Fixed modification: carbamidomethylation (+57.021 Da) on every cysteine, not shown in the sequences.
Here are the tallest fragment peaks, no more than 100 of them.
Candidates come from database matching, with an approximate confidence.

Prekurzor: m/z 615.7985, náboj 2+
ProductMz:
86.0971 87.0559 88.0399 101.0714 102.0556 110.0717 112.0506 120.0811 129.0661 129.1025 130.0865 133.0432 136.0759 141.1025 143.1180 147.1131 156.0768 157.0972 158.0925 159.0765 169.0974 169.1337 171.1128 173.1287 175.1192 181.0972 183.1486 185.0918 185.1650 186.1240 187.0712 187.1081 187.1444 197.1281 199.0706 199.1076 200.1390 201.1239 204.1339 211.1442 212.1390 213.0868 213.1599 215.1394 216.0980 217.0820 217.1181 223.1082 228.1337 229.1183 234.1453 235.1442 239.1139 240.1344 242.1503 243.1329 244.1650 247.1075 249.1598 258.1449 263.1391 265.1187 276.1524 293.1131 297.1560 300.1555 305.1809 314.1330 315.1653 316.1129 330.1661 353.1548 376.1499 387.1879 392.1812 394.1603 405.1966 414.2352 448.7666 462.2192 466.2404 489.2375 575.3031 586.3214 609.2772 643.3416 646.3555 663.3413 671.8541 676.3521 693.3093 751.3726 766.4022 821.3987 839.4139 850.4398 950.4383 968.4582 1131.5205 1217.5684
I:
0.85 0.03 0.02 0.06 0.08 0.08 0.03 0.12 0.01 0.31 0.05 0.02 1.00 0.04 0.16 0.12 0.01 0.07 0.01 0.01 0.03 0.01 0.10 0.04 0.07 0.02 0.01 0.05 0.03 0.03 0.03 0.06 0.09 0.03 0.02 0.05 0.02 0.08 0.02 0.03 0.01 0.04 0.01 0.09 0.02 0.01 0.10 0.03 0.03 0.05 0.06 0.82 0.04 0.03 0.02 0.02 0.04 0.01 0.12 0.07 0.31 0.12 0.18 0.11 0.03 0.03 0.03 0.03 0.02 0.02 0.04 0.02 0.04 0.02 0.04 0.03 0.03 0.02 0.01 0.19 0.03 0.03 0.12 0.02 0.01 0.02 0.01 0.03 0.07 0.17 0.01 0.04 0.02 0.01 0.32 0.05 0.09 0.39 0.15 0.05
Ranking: {"VYEYTLGEEK": 0.99}
Mods: none | Formula: C56H83N11O20 | Share of listed intensity explained: 74% | Bond coverage: 9 of 9 | Source protein: T-complex protein 1 subunit zeta (Cct6a, P80317) | Residues: 350-359 | Observed mass: 1229.582 Da | Peptide ends: one end was not made by the enzyme
Peak annotations: 136.08 = immonium Y; 86.10 = immonium L/I; 235.14 = a2; 968.46 = y8; 839.41 = y7; 263.14 = b2; 129.10 = y1-H2O; 462.22 = y4; 276.15 = y2; 676.35 = y6; 143.12 = internal-LG-CO; 1131.52 = y9; 575.30 = y5; 265.12 = internal-YT; 147.11 = y1; 293.11 = internal-YE; 171.11 = internal-LG; 187.14 = internal-TL-CO; 950.44 = y8-H2O; 215.14 = internal-TL; 102.06 = immonium E; 258.14 = y2-H2O; 130.09 = y1-NH3; 392.18 = b3; 376.15 = internal-EYT-H2O; 330.17 = y6-NH3^2+; 751.37 = b6-H2O; 300.16 = internal-LGE; 187.07 = internal-GE; 405.20 = y3; 394.16 = internal-EYT; 197.13 = internal-TL-H2O; 387.19 = y3-H2O; 316.11 = internal-GEE; 821.40 = y7-H2O; 247.11 = internal-YT-H2O; 159.08 = internal-GE-CO

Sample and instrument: The biological source of the sample is Mus musculus. Recorded for this sample: strain: NOD; material: pancreatic islets. Peptides were produced with trypsin as the protease. Instrument | timsTOF. Peaks come from MaxQuant's processed lists, in which most multiply charged fragments are given as 1+.